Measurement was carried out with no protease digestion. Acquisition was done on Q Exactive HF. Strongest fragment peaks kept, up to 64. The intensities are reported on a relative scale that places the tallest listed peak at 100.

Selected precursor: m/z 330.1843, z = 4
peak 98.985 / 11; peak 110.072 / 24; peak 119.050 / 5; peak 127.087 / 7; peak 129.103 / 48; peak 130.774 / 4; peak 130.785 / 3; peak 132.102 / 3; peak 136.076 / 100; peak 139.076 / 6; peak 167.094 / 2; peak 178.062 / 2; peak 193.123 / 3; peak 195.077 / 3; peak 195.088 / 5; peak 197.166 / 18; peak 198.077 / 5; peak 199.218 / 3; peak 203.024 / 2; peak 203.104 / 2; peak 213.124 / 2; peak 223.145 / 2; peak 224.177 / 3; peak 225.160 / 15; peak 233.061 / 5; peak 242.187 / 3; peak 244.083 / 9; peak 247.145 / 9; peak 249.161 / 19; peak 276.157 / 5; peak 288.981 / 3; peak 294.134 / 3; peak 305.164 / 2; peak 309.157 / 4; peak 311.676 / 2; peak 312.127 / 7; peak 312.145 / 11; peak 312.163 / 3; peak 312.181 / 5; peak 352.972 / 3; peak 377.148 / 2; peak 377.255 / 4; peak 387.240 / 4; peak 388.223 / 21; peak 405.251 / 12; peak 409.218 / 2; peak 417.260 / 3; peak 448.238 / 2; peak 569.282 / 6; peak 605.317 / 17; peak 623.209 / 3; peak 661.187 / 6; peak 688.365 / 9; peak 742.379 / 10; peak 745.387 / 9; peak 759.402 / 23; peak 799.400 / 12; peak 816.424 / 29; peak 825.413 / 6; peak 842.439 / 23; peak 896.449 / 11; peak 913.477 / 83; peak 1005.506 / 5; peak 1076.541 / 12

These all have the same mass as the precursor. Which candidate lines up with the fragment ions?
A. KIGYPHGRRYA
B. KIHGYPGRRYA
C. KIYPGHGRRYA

Selected: C, KIYPGHGRRYA.

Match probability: 0.99
Peak assignments: 110.072: imm. H | 136.076: imm. Y | 167.094: internal-GH-CO | 195.088: internal-GH | 224.177: b2-H2O | 225.160: b2-NH3 | 242.187: b2 | 305.164: y8+++ | 311.676: y5++ | 377.255: a3 | 387.240: b3-H2O | 388.223: b3-NH3 | 405.251: b3 | 409.218: y3 | 605.317: y5-NH3 | 742.379: y6-NH3 | 759.402: y6 | 799.400: y7-NH3 | 816.424: y7 | 896.449: y8-NH3 | 913.477: y8 | 1076.541: y9